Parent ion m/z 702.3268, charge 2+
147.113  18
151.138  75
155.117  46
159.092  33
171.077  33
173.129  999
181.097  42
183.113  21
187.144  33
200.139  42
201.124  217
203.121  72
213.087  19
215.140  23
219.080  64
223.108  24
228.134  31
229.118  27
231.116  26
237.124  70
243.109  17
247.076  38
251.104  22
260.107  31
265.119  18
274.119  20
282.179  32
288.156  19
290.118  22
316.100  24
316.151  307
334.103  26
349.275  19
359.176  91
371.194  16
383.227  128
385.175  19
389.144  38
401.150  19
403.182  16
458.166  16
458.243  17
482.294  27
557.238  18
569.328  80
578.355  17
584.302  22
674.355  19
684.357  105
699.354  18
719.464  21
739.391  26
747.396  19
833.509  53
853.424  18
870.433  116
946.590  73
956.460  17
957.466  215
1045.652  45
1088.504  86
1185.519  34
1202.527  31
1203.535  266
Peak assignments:
* 151.14 = y1 +K[+4.0251]
* 282.18 = y2 +M
* 383.23 = y3 +T
* 482.29 = y4 +V
* 569.33 = y5 +S
* 684.36 = y6 +D
* 870.43 = y7 +W
* 957.47 = y8 +S
* 1088.50 = y9 +M
* 1203.54 = y10 +D
* 201.12 = b2 +SI
* 316.15 = b3 +D
* 1185.52 = y10-H2O
* 183.11 = b2-H2O
* 173.13 = a2
* 288.16 = a3
* 219.08 = internal-MS
* 229.12 = internal-ID
* 247.08 = internal-DM
* 274.12 = internal-SW
* 389.14 = internal-SWD
* 403.18 = internal-DSVT
* 159.09 = immonium W
Matches:
  SIDMSWDSVTMK[+4.0251] (0.99)
Molecular formula: C59H90[2H]4N14O21S2
Calculated monoisotopic mass: 1402.6410 Da
Error: -1.4 ppm
Bonds covered: 10 of 11
Taxon: Homo sapiens
Precursor neutral mass: 1402.639 Da
Stretches of unproven order: S1-I2

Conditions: The sample analysed here came from Homo sapiens. Sample details: strain: HAP1; material: cells; dose: 5 µM; time: 4 hours; extract: diGly (ubiquitin remnant) peptide enrichment. Protease for the digest: trypsin. Instrument: Q Exactive Plus (fragmentation by HCD).